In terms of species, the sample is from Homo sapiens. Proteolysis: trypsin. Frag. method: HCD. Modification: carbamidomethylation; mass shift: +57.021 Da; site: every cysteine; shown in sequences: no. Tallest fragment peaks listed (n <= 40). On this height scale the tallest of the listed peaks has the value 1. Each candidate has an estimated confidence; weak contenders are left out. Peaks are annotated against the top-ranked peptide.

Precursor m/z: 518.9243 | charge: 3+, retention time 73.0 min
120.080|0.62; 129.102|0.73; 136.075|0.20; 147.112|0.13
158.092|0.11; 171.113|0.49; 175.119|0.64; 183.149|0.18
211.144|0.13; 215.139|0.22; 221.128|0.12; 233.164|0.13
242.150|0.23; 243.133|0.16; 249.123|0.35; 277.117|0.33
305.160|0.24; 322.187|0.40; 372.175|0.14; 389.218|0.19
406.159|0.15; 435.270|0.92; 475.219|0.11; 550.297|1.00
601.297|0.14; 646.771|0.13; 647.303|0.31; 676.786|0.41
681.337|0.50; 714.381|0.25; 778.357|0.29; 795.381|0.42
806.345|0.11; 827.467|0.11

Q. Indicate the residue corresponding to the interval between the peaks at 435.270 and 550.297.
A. Peak-to-peak difference 115.027; matches aspartate (D), residue mass 115.027.

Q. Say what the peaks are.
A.
y1 +R	175.119
y2 +F	322.187
y3 +L	435.270
y4 +D	550.297
y5 +M	681.337
y6 +N	795.381
b2 +[Acetyl]-AK	242.150
b3 +F	389.218
b5 +EE	647.303
y1-NH3	158.092
y2-NH3	305.160
y6-NH3	778.357
int EL-CO	215.139
int EL	243.133
int FE-CO	249.123
int FE	277.117
int EEL	372.175
int FEE	406.159
imm F	120.080

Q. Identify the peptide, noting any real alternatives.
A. [Acetyl]-AKFEELNMDLFR
Confidence: 99%

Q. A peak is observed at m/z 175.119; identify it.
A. m/z 175.119 is assigned as y1, that is, the last residue (R), charge 1+.